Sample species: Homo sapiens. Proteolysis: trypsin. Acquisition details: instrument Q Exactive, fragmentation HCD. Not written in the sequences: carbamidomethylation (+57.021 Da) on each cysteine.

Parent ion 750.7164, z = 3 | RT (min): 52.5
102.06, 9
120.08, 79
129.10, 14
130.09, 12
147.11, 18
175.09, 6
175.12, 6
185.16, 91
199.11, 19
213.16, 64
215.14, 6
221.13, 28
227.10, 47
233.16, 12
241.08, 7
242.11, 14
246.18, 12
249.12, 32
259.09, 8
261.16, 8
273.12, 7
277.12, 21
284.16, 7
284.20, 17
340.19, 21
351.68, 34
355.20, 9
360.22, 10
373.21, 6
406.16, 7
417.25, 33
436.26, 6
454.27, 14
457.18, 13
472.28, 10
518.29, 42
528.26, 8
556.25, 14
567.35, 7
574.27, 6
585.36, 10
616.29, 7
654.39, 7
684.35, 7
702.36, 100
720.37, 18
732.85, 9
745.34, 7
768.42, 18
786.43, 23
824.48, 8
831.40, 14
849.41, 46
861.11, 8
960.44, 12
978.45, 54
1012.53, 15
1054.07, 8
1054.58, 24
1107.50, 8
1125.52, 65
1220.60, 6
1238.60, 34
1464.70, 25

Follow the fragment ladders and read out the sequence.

The precursor is at m/z 750.7164, its charge is 3+, and its neutral mass is 2249.127 Da.

Start at 19.018 (water plus a proton) and follow the y series from the C-terminus:
y1 147.11: +128.09 = K
y2 246.18: +99.07 = V
y3 360.22: +114.04 = N
y4 417.25: +57.03 = G
y5 518.29: +101.04 = T
y(n) 720.37: +202.08 = a gap that fits A + M, or T + T (order open)
y(n) 849.41: +129.04 = E
y(n) 978.45: +129.04 = E
y(n) 1125.52: +147.07 = F
y(n) 1238.60: +113.08 = L/I
y(n) 1464.70: +226.10 = a gap that fits E + P (order open)
End of the y ladder to MH+: 785.43 = an unread stretch

Beginning at a proton (1.007), read the b ions from the N-terminus:
b2 213.16: +212.15 = a gap that fits L/I + V (order open)
b3 284.20: +71.04 = A
b5 472.28: +188.08 = a gap that fits G + M, or S + T (order open)
b6 585.36: +113.08 = L/I
b8 786.43: +201.07 = a gap that fits N + S (order open)
b10 1012.53: +226.10 = a gap that fits E + P (order open)

The steps fix {212.15}A{188.08}L{201.07}{226.10}LFEE{202.08}TGNVK, where a mass stands for residues that they leave open. L = Leu or Ile.

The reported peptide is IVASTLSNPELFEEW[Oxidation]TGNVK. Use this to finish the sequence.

212.15 = IV (calculated 212.152)
188.08 = ST (calculated 188.080)
201.07 = SN (calculated 201.075)
226.10 = PE (calculated 226.095)
202.08 = W[Oxidation] (calculated 202.074)
Total: 2249.122 Da calculated, 2249.127 Da from the precursor.

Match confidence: 0.90
Fragment matches: 147.11 y1; 246.18 y2; 360.22 y3; 417.25 y4; 518.29 y5; 720.37 y6; 849.41 y7; 978.45 y8; 1125.52 y9; 1238.60 y10; 1464.70 y12; 732.85 y12^2+; 213.16 b2; 284.20 b3; 472.28 b5; 585.36 b6; 786.43 b8; 1012.53 b10; 129.10 y1-H2O; 130.09 y1-NH3; 702.36 y6-H2O; 351.68 y6-H2O^2+; 831.40 y7-H2O; 960.44 y8-H2O; 1107.50 y9-H2O; 1220.60 y10-H2O; 454.27 b5-H2O; 567.35 b6-H2O; 654.39 b7-H2O; 768.42 b8-H2O; 185.16 a2; 199.11 int(PE-CO); 215.14 int(TL); 227.10 int(PE); 233.16 int(LF-CO); 241.08 int(EE-H2O); 249.12 int(FE-CO); 259.09 int(EE); 261.16 int(LF); 273.12 int(TGN); 277.12 int(FE); 340.19 int(PEL); 373.21 int(ASTL); 406.16 int(FEE); 616.29 int(PELFE); 745.34 int(PELFEE); 102.06 immonium E; 120.08 immonium F